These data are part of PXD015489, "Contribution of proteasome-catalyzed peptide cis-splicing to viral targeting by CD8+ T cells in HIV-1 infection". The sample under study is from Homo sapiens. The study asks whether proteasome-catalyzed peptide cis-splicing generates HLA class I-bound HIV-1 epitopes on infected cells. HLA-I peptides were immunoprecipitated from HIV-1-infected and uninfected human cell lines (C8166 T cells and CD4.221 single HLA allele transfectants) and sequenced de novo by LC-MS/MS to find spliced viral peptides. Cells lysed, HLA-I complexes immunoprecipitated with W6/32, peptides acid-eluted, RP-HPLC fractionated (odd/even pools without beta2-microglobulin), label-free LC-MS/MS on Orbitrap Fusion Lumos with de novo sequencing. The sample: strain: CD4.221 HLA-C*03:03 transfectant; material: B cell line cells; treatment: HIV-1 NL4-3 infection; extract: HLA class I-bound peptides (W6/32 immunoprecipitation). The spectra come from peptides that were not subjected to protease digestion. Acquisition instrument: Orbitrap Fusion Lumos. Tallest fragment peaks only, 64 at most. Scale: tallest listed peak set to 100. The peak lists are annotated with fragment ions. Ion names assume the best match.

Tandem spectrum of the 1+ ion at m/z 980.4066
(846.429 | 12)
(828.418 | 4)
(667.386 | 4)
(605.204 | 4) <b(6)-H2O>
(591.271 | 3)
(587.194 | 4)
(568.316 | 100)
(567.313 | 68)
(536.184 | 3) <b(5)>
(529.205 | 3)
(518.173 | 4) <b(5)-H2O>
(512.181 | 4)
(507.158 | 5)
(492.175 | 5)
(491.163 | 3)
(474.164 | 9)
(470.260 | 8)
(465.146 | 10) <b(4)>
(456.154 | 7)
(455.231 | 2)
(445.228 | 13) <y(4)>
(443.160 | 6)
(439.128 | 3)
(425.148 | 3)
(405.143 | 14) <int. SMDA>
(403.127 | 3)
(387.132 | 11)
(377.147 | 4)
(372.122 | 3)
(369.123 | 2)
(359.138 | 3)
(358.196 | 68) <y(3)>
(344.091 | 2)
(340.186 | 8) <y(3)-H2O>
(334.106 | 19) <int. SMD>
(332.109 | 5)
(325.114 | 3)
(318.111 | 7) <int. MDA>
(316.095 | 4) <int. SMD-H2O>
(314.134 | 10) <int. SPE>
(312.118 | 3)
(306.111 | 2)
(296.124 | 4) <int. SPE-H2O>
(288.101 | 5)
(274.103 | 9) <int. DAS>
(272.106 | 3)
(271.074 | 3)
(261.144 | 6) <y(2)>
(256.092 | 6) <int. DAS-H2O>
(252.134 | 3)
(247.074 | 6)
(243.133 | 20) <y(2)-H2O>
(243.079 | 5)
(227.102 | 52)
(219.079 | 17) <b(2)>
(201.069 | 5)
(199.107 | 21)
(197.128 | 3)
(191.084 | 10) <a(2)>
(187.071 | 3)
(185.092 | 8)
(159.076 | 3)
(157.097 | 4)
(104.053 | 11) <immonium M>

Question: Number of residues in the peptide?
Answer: 9 residues in total.

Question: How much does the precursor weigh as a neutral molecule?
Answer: 979.399 Da, the result of (m/z minus 1.00728) times 1.

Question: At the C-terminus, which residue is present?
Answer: Leucine or isoleucine, L/I.

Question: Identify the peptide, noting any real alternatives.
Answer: MSMDASPEL, 99%

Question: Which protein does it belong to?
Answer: MAP7 domain-containing protein 3 (MAP7D3, Q8IWC1), residues 356 to 364.

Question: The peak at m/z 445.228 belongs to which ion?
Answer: The signal at m/z 445.228 corresponds to y(4), namely the last 4 residues (SPEL), charge 1+.